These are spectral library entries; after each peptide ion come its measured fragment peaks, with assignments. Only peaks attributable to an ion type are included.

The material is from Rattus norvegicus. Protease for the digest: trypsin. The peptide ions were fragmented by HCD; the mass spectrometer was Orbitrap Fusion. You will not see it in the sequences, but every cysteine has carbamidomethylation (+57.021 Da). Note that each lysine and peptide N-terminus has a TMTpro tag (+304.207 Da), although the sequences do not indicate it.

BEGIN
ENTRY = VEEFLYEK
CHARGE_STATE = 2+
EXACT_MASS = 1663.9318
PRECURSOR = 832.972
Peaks
451.3200/100 "y1"
809.4359/93 "b4"
404.2830/87 "b1"
922.5203/75 "b5"
662.3679/68 "b3"
305.2147/65 "tag ion"
743.4263/61 "y3"
533.3256/49 "b2"
580.3625/46 "y2"
376.2882/42 "a1"
1085.5831/35 "b6"
856.5098/31 "y4"
1214.6251/27 "b7"
1003.5770/24 "y5"
781.4421/21 "a4"
1261.6626/19 "y7"
634.3729/13 "a3"
894.5250/12 "a5"
1132.6212/9 "y6"
259.0924/9 "int(EE)"
406.1608/9 "int(EEF)"
120.0809/8 "immonium F"
388.1512/8 "int(EEF-H2O)"
END
Certainty: 0.99

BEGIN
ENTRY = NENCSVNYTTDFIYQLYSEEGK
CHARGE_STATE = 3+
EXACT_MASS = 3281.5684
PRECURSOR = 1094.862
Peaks
451.3199/100 "y1"
1008.4727/100 "b6"
508.3416/92 "y2"
853.4587/75 "y5"
1016.5207/74 "y6"
136.0758/59 "immonium Y"
1122.5167/53 "b7"
637.3839/51 "y3"
909.4042/49 "b5"
1285.5790/38 "b8"
305.2147/38 "tag ion"
822.3732/35 "b4"
292.1292/30 "int(YQ)"
419.2575/26 "b1"
1129.6039/24 "y7"
120.0809/22 "immonium F"
990.4670/21 "b6-H2O"
766.4262/21 "y4"
405.2127/20 "int(IYQ)"
278.1140/18 "int(NY)"
END
Certainty: 0.99

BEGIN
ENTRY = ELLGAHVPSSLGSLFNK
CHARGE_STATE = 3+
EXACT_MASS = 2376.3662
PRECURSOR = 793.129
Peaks
788.4835/100 "b5"
463.2747/63 "b6++"
451.3197/39 "y1"
717.4464/36 "b4"
925.5426/26 "b6"
712.4313/25 "y3"
565.3627/23 "y2"
547.3410/15 "b2"
434.2568/15 "b1"
1353.7698/14 "y10"
660.4250/14 "b3"
760.4886/13 "a5"
969.5689/13 "y6"
512.8090/12 "b7++"
305.2143/12 "tag ion"
897.5474/10 "a6"
254.1133/9 "int(PSS-H2O)"
825.5151/9 "y4"
1024.6112/7 "b7"
272.1239/7 "int(PSS)"
912.5477/6 "y5"
END
Certainty: 0.99

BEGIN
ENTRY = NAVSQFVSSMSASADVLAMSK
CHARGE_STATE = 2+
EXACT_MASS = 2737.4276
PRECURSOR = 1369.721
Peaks
490.2940/100 "b2"
589.3623/91 "b3"
538.3514/73 "y2"
419.2570/71 "b1"
740.4291/58 "y4"
804.4528/53 "b5"
451.3195/52 "y1"
669.3920/50 "y3"
951.5208/48 "b6"
1050.5889/39 "b7"
676.3943/37 "b4"
561.3672/28 "a3"
305.2141/27 "tag ion"
853.5132/27 "y5"
462.2992/27 "a2"
952.5812/19 "y6"
923.5260/18 "a6"
786.4423/17 "b5-H2O"
776.4581/13 "a5"
391.2621/10 "a1"
658.3834/10 "b4-H2O"
1225.6656/9 "b9 isotope"
1138.6318/9 "b8 isotope"
1067.6089/9 "y7"
1137.6207/8 "b8"
1224.6536/7 "b9"
1207.6427/7 "b9-H2O isotope"
1022.5945/7 "a7"
1206.6439/7 "b9-H2O"
363.1660/5 "int(SQF)"
END
Certainty: 0.99

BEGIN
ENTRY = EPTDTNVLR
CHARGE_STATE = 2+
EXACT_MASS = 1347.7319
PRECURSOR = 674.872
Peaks
602.3616/100 "y5"
915.4887/65 "y8"
434.2568/59 "b1"
175.1189/59 "y1"
747.3842/23 "b4"
406.2620/23 "a1"
305.2144/16 "tag ion"
962.4751/15 "b6"
628.2932/11 "int(PTDTNV)"
271.1764/11 "y2-NH3"
158.0923/9 "y1-NH3"
529.2249/8 "int(PTDTN)"
314.1346/8 "int(PTD)"
315.1662/8 "int(TNV)"
632.3571/7 "b3"
484.2877/7 "y4-NH3"
717.3886/7 "y6"
288.2029/6 "y2"
END
Certainty: 0.99